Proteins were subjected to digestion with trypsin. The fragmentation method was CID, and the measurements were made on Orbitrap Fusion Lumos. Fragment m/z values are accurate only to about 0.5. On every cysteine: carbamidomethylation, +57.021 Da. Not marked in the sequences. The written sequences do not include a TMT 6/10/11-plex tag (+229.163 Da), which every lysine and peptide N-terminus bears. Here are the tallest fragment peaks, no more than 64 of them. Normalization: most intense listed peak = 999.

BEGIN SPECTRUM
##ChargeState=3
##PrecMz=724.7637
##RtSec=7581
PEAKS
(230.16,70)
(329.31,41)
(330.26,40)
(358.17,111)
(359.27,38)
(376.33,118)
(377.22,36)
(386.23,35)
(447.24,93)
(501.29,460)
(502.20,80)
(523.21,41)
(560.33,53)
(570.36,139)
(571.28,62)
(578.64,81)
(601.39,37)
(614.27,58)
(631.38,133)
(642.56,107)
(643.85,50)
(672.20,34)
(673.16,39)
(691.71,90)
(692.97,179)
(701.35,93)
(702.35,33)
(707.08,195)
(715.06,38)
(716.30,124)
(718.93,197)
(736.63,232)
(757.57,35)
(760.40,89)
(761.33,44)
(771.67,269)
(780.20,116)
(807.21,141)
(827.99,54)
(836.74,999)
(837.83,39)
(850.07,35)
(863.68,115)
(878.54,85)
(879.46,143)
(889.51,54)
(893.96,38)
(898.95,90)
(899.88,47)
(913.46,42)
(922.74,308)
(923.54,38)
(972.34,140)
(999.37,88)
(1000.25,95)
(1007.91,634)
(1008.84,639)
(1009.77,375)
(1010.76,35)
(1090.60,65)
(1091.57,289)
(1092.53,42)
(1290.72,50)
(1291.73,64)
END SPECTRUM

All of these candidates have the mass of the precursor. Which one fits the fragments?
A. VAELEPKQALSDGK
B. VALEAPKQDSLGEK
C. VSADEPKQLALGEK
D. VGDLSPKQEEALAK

D; VGDLSPKQEEALAK.

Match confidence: 0.99
Fragment assignments: 836.74 is y11^2+; 501.29 is b3; 922.74 is y13^2+; 736.63 is y9^2+; 718.93 is parent-H2O^3+; 707.08 is b9^2+; 807.21 is b11^2+; 631.38 is y4; 376.33 is y1; 780.20 is y10^2+; 863.68 is b12^2+; 358.17 is a2 or y1-H2O; 642.56 is b8^2+; 447.24 is y2; 701.35 is b5; 898.95 is b13^2+; 760.40 is y5; 578.64 is b7^2+; 502.20 is b3 isotope; 614.27 is b4; 889.51 is y6; 560.33 is y3; 761.33 is y5 isotope; 913.46 is y13-H2O^2+; 329.31 is b1; 893.96 is y12^2+; 377.22 is y1 isotope; 386.23 is b2; 702.35 is b5 isotope